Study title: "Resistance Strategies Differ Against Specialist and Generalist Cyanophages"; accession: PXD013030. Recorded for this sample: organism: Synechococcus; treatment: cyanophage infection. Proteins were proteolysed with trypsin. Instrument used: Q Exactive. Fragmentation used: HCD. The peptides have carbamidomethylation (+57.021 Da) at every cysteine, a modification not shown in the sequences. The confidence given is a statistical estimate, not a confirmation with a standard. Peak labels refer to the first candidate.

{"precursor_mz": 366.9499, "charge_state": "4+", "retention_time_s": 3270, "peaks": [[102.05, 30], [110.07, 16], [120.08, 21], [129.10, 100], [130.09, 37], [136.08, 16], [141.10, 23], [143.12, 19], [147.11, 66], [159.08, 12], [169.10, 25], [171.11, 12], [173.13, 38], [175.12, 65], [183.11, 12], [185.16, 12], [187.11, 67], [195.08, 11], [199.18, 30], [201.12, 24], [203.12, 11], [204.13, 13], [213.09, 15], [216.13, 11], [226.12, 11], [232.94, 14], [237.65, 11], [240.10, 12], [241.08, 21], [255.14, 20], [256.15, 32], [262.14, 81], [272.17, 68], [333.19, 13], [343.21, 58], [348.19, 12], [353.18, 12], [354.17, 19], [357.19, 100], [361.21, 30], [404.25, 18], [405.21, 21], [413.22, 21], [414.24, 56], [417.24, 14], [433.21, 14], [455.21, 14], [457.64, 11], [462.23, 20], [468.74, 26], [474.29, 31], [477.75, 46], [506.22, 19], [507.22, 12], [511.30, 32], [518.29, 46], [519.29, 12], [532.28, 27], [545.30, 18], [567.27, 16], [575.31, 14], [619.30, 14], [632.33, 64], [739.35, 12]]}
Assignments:
y2 272.17
y1 175.12
y3 343.21
y4 414.24
b9(2+) 477.75
y5 511.30
y5(2+) 256.15
E immonium 102.05
b9-H2O(2+) 468.74
b8(2+) 413.22
y2-NH3 255.14
y10(2+) 519.29
b2 216.13
Putative peptide: KSPDTKPAEPAAPR 99%
Formula: C63H105N19O21 | Theoretical neutral mass: 1463.7732 Da | Mass error: -1.9 ppm | Cleavages seen: 8 of 13 | Measured neutral mass: 1463.770 Da | Order not fixed by the main ion series: K1-S2, P3-D4, T5-A8